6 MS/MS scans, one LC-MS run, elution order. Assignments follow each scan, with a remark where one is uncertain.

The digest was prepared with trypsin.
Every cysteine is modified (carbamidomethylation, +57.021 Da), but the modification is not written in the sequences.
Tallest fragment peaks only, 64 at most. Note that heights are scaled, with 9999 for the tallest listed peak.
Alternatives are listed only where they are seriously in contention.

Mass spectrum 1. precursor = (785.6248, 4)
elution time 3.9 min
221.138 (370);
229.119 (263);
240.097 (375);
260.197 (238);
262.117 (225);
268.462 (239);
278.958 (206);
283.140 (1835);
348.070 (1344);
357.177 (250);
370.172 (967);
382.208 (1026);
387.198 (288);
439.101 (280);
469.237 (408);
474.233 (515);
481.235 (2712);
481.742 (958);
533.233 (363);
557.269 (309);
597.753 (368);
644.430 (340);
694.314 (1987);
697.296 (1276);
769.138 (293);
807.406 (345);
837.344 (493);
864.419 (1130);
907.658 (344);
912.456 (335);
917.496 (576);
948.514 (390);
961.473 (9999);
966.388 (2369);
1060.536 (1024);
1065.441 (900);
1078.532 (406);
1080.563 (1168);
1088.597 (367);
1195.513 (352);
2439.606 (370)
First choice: NPEN(+0.98)YFAEVEQAAFAPSNVVPGIGYSPDR
Probability correct: 0.50
Other candidates: N(+0.98)PENYFAEVEQAAFAPSNVVPGIGYSPDR, 0.35; something unlisted, 0.15
Same sequence; the site is what is uncertain.
Measured neutral mass: 3138.470 Da
Peaks accounted for, assuming the first: 387.198 -> y3 +PDR, 474.233 -> y4 +S, 694.314 -> y6 +GY, 807.406 -> y7 +I, 864.419 -> y8 +G, 961.473 -> y9 +P, 481.235 -> y9++, 1060.536 -> y10 +V, 837.344 -> b7, 966.388 -> b8 +E, 1065.441 -> b9 +V, 370.172 -> y3-NH3, 1078.532 -> y21-H2O++, 229.119 -> int. EV, 357.177 -> int. VEQ

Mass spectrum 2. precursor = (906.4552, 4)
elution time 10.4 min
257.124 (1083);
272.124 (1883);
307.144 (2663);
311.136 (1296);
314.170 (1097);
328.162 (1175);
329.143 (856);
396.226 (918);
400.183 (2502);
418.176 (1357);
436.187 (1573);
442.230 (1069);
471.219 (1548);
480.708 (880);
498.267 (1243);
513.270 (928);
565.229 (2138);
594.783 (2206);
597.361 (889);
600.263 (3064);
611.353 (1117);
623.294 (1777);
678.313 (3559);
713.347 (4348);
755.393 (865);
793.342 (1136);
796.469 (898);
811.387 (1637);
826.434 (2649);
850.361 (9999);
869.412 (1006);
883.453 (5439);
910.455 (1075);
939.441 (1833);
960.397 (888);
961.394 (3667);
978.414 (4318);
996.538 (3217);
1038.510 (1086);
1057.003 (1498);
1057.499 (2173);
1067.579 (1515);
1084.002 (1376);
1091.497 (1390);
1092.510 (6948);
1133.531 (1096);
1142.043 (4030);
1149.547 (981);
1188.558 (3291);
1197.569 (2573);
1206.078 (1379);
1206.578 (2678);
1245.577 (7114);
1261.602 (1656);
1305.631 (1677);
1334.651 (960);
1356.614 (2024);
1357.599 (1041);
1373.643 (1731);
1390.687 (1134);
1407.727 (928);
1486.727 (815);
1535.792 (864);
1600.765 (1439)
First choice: ANAQAEILNLAKQVADNFHSIQGPIQGDLEECK with an M+1 precursor
Probability correct: 0.50
Other candidates: ANAQAEILN(+0.98)LAKQVADNFHSIQGPIQGDLEECK, 0.20; ANAQAEILNLAKQVADN(+0.98)FHSIQGPIQGDLEECK, 0.05; ANAQ(+0.98)AEILNLAKQVADNFHSIQGPIQGDLEECK, 0.05; something unlisted, 0.20
Either deamidation, or the instrument picked a heavier isotope.
Measured neutral mass: 3621.792 Da (M+1 peak)
Peaks accounted for, assuming the first: 307.144 -> y2 +CK, 436.187 -> y3 +E, 565.229 -> y4 +E, 678.313 -> y5 +L, 793.342 -> y6 +D, 850.361 -> y7 +G, 978.414 -> y8 +Q, 1091.497 -> y9 +I, 1188.558 -> y10 +P, 594.783 -> y10++, 1245.577 -> y11 +G, 623.294 -> y11++, 1373.643 -> y12 +Q, 1486.727 -> y13 +I, 257.124 -> b3 +ANA, 418.176 -> y3-H2O, 961.394 -> y8-NH3, 480.708 -> y8-H2O++, 1356.614 -> y12-NH3, 314.170 -> int. AEI, 396.226 -> int. IQGP, 400.183 -> int. AQAE, 442.230 -> int. QAEI, 1092.510 -> y9 iso1

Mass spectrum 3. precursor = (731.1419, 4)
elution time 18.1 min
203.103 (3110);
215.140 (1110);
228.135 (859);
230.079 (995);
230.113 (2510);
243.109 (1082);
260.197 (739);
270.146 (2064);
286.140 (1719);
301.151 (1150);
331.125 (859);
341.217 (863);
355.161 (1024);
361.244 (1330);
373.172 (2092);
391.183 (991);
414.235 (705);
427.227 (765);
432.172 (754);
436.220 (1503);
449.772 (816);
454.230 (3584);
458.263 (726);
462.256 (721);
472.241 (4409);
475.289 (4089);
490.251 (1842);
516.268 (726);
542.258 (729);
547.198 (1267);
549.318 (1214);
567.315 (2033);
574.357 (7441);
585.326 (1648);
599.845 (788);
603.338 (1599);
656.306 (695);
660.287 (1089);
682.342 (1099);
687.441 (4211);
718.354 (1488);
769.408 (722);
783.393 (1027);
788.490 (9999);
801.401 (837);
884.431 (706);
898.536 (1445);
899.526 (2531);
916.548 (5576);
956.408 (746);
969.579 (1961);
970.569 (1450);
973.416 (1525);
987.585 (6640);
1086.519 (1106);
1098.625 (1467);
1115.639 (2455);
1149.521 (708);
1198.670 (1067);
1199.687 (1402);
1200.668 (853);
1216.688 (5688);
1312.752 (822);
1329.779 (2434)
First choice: TTTSVIDTTNDAQNLLTQAQTIINTLK with an M+3 precursor
Probability correct: 0.85
Other candidates: something unlisted, 0.15
Explained intensity: 26%; Bond coverage: 8 of 26; Measured neutral mass: 2920.538 Da (M+3 peak)
Peaks accounted for: 260.197 -> y2 +LK, 361.244 -> y3 +T, 475.289 -> y4 +N, 203.103 -> b2 +TT, 391.183 -> b4 +TS, 490.251 -> b5 +V, 603.338 -> b6 +I, 1149.521 -> b11, 458.263 -> y4-NH3, 286.140 -> b3-H2O, 373.172 -> b4-H2O, 472.241 -> b5-H2O, 585.326 -> b6-H2O, 801.401 -> b8-H2O, 462.256 -> a5, 301.151 -> int. TQA, 331.125 -> int. TND, 341.217 -> int. NLL, 414.235 -> int. LTQA, 427.227 -> int. AQNL, 432.172 -> int. DTTN

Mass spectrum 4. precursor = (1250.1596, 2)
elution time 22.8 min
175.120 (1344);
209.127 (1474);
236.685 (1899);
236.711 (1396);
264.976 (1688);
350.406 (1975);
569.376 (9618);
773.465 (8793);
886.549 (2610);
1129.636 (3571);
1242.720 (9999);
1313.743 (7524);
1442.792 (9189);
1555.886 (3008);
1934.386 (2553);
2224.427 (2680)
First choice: YAYTELEALEAINEIGFPAIIR with an M+3 precursor
Probability correct: 0.90
Explained intensity: 69%; Bond coverage: 8 of 21; Measured neutral mass: 2498.305 Da (M+3 peak)
Peaks accounted for: 175.120 -> y1 +R, 569.376 -> y5, 773.465 -> y7 +GF, 886.549 -> y8 +I, 1129.636 -> y10 +NE, 1242.720 -> y11 +I, 1442.792 -> y13 +EA, 1555.886 -> y14 +L

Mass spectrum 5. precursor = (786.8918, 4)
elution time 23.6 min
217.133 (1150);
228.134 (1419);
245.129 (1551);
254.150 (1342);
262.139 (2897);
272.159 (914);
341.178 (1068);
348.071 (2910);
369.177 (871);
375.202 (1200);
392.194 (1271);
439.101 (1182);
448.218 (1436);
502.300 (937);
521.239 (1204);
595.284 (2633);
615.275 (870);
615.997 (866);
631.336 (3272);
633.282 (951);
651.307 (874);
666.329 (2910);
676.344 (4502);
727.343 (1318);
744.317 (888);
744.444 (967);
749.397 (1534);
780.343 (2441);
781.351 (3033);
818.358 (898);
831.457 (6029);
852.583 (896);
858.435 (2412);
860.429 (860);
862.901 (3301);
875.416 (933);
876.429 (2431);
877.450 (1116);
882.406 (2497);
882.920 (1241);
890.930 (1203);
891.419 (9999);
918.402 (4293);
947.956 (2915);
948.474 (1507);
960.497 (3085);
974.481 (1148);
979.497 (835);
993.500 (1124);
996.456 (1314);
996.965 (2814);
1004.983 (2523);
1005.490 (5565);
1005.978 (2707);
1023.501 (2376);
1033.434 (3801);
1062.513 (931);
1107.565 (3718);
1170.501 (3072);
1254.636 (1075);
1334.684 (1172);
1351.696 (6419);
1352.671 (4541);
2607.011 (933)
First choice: VATLTDFGAFLNLGGVDGLLHN(+0.98)HDAFWDK
Probability correct: 0.99
Explained intensity: 48%; Bond coverage: 15 of 28; Measured neutral mass: 3143.538 Da
Peaks accounted for: 262.139 -> y2 +DK, 448.218 -> y3 +W, 595.284 -> y4 +F, 666.329 -> y5 +A, 781.351 -> y6 +D, 918.402 -> y7 +H, 1033.434 -> y8 +N(+0.98), 1170.501 -> y9 +H, 727.343 -> y12++ +GLL, 862.901 -> y15++ +GVD, 891.419 -> y16++ +G, 947.956 -> y17++ +L, 1004.983 -> y18++ +N, 272.159 -> b3 +VAT, 1023.501 -> b10, 633.282 -> y10-H2O++, 882.406 -> y16-H2O++, 996.456 -> y18-NH3++, 254.150 -> b3-H2O, 858.435 -> b9-H2O, 1005.490 -> b10-H2O, 228.134 -> int. LN, 375.202 -> int. FLN, 996.965 -> y18-NH3++ iso1

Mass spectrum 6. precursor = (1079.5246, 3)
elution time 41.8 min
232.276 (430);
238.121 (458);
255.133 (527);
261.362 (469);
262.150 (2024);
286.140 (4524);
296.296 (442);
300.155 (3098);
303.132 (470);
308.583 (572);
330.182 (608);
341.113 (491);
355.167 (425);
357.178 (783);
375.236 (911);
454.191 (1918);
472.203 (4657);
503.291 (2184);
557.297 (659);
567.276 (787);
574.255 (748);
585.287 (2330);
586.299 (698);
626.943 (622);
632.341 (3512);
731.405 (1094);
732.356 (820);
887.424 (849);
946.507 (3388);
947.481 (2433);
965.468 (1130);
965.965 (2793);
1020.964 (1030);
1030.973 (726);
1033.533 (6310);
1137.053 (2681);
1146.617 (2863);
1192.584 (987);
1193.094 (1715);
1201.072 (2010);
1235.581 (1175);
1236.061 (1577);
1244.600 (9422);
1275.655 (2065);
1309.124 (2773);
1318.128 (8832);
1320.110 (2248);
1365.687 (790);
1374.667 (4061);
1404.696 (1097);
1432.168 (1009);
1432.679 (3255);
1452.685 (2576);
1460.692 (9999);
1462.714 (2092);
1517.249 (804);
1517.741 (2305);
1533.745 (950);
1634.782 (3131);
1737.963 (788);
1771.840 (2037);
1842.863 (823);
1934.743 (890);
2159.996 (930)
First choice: EAIGDLFSQITESAHTEEELSSKVEQLSR with an M+3 precursor
Probability correct: 0.90
Explained intensity: 69%; Bond coverage: 23 of 28; Measured neutral mass: 3235.552 Da (M+3 peak)
Peaks accounted for: 262.150 -> y2 +SR, 375.236 -> y3 +L, 503.291 -> y4 +Q, 632.341 -> y5 +E, 731.405 -> y6 +V, 946.507 -> y8 +SK, 1033.533 -> y9 +S, 1146.617 -> y10 +L, 1275.655 -> y11 +E, 1404.696 -> y12 +E, 1533.745 -> y13 +E, 1634.782 -> y14 +T, 1771.840 -> y15 +H, 965.468 -> y17++ +SA, 2159.996 -> y19 +TE, 1137.053 -> y20++ +I, 1201.072 -> y21++ +Q, 1244.600 -> y22++ +S, 1318.128 -> y23++ +F, 1374.667 -> y24++ +L, 1432.168 -> y25++ +D, 1460.692 -> y26++ +G, 1517.249 -> y27++ +I, 1462.714 -> b14, 1192.584 -> y21-NH3++, 1235.581 -> y22-H2O++, 1309.124 -> y23-H2O++, 1365.687 -> y24-H2O++, 965.965 -> y17++ iso1, 1193.094 -> y21-NH3++ iso1, 1432.679 -> y25++ iso1, 1517.741 -> y27++ iso1